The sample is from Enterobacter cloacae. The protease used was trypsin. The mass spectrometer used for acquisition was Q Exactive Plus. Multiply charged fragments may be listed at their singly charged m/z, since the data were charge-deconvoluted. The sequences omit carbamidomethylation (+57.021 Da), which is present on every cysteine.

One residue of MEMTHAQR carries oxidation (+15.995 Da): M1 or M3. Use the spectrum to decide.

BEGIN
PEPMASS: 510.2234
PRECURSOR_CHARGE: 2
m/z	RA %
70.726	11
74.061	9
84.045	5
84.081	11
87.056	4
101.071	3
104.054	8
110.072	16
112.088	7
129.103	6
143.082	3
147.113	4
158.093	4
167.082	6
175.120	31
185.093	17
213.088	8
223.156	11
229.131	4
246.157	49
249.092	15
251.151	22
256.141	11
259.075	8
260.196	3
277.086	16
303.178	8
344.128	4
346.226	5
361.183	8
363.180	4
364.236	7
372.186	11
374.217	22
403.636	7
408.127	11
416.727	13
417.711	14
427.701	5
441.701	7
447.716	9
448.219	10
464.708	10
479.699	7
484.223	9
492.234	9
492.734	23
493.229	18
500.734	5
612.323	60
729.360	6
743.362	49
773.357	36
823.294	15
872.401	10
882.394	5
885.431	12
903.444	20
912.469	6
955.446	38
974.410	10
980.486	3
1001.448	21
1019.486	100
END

The modified residue is M1: M[+15.9949]EMTHAQR. The modification must be on M1, not on M3, to fit b2 at 277.086, y6(2+) at 372.186 and y6 at 743.362.

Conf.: near certain
Interpreted peaks: 175.120 y1, 303.178 y2, 374.217 y3, 256.141 y4(2+), 612.323 y5, 743.362 y6, 372.186 y6(2+), 872.401 y7, 277.086 b2, 408.127 b3, 158.093 y1-NH3, 363.180 y6-H2O(2+), 427.701 y7-H2O(2+), 213.088 b2-CH4SO, 259.075 b2-H2O, 344.128 b3-CH4SO, 249.092 a2, 74.061 T immonium, 84.045 E-H2O immonium, 101.071 Q immonium, 104.054 M immonium, 110.072 H immonium, 112.088 R-NH3 immonium